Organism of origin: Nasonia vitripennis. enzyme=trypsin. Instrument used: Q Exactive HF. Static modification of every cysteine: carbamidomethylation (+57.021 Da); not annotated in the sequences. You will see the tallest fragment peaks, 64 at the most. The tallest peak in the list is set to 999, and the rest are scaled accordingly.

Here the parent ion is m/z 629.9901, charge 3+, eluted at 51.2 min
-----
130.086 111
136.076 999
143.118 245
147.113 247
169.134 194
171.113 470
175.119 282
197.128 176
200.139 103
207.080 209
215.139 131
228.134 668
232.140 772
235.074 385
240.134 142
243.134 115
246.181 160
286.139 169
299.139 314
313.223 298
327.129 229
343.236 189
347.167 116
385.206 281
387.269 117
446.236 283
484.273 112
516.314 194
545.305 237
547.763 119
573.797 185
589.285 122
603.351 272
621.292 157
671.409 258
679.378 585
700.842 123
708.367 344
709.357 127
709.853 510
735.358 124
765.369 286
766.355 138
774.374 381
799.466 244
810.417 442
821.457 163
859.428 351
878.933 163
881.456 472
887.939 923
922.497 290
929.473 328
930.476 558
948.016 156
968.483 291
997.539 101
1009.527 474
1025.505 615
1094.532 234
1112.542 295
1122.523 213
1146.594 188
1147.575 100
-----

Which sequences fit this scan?
IGGLEGGGTHSTLYVVDGR (confidence 99%)

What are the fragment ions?
136.08 → Y immonium
887.94 → y_18 2+
232.14 → y_2
228.13 → b_3
709.85 → y_14 2+
1009.53 → y_9
171.11 → b_2
774.37 → y_15 2+
859.43 → y_17 2+
708.37 → y_6
922.50 → y_8
765.37 → y_15-H2O 2+
446.24 → y_4
175.12 → y_1
143.12 → a_2
545.31 → y_5
1146.59 → y_10
573.80 → y_10 2+
197.13 → internal TL-H2O
821.46 → y_7
878.93 → y_18-H2O 2+
215.14 → internal TL
347.17 → y_3
243.13 → internal LE
200.14 → a_3